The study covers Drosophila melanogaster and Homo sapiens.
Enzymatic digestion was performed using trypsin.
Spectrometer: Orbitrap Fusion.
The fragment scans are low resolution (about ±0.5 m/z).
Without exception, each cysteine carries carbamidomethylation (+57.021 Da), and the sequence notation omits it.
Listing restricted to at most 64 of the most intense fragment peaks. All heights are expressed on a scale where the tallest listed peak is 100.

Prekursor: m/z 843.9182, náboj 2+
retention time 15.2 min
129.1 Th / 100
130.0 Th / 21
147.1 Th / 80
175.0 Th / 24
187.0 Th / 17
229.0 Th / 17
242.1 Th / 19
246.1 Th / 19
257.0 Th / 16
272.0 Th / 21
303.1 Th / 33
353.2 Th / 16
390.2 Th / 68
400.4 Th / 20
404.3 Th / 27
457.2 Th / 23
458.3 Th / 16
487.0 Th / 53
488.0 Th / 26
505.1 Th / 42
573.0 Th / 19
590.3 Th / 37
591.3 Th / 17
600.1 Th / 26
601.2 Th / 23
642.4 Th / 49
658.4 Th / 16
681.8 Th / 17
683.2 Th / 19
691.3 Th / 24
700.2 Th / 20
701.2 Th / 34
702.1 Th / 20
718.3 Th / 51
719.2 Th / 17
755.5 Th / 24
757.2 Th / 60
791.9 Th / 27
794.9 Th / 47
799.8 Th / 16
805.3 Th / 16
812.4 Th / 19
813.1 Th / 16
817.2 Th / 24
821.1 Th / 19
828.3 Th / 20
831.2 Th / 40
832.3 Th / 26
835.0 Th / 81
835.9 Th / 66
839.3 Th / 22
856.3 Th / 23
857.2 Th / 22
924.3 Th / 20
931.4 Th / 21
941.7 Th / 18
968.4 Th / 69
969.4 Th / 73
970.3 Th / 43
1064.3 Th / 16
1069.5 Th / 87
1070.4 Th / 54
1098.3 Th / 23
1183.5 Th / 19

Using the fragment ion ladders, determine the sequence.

The precursor at m/z 843.9182 with charge 2+ has a neutral mass of 1685.822 Da.

y ladder as read from the C-terminus, with water plus a proton (19.018) as the base:
y1 147.1: +128.1 = K/Q
y2 246.1: +99.0 = V
y3 303.1: +57.0 = G
y4 390.2: +87.1 = S
y6 590.3: +200.1 = a mass that would fit A + E, or L/I + S, or T + V
y7 718.3: +128.0 = K/Q
y8 831.2: +112.9 = L/I
y9 968.4: +137.2 = H
y10 1069.5: +101.1 = T
Final y -> MH+: 617.3 = a stretch that the mass alone does not identify

The b series goes from the N-terminus, and its starting value is a proton (1.007):
b2 175.0: +174.0 = a gap consistent with S + S
b(n) 505.1: +330.1 = a stretch that the mass alone does not identify
b(n) 856.3: +351.2 = a stretch that the mass alone does not identify
b(n) 969.4: +113.1 = L/I

From b 505.1, y 1069.5 and the neutral mass: 113.2 = L/I

These steps get as far as (174.0 Da)(330.1 Da)LTHL(K/Q)(200.1 Da)SGV(K/Q), leaving the gaps open. L is written for L/I.

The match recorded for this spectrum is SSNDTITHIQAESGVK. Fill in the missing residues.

The gap of 174.0 is SS, calculated 174.064.
The gap of 330.1 is NDT, calculated 330.118.
The gap of 200.1 is AE, calculated 200.080.
The peptide's calculated mass is 1685.822 Da.

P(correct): 99%
Peaks accounted for:
y1: 147.1
y2: 246.1
y3: 303.1
y4: 390.2
y6: 590.3
y7: 718.3
y8: 831.2
y9: 968.4
y10: 1069.5
y12++: 642.4
y14++: 757.2
b2: 175.0
b5: 505.1
b8: 856.3
b9: 969.4
y1-H2O: 129.1
b3-NH3: 272.0
b6-H2O: 600.1
b7-H2O: 701.2
b8-NH3: 839.3
a7: 691.3
a8: 828.3
prec-H2O++: 835.0
y6 isotope: 591.3
b7-H2O isotope: 702.1
y8 isotope: 832.3
b9 isotope: 970.3
y10 isotope: 1070.4